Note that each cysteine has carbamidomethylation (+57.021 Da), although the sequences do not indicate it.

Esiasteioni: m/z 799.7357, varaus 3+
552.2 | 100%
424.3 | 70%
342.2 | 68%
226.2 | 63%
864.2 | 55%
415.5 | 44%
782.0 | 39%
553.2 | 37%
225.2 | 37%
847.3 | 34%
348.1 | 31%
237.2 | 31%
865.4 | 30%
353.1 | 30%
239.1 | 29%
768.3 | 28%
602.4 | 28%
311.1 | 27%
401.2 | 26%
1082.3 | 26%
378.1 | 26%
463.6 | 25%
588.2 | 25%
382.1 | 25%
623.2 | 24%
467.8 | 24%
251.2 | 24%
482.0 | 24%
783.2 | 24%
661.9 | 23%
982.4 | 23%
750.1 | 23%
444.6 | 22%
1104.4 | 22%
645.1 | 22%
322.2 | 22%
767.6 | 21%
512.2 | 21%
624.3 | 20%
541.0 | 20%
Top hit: HSKPTQANPQGGISNQEAPIHVS
Confidence in the match: probable, 85%
Molecular formula: C101H161N33O35; Precursor mass error: +0.8 ppm; Explained intensity: 38%; Bond coverage: 7 of 22; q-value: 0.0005; Source protein: Large ribosomal subunit protein uL24 (rplX, P0CI78); Position in protein: 44-66; Organism: Bacillus subtilis; Termini: one end was not made by the enzyme
Assigned peaks:
552.2  y5
342.2  y3
864.2  b8
553.2  y5 isotope
225.2  b2
847.3  b8-NH3
865.4  b8 isotope
353.1  b3
602.4  b12++
623.2  y6
750.1  b7 or b15-H2O++
767.6  y15++

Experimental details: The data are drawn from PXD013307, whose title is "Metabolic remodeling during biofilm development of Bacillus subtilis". The sample was taken from Bacillus subtilis subsp. subtilis NCIB 3610 = ATCC 6051 = DSM 10. Sample details: strain: NCIB 3610; material: pellicle biofilm cells; time: 32 h. Protease for the digest: trypsin. Dissociation method: HCD. Fragment tolerance: 0.5 m/z.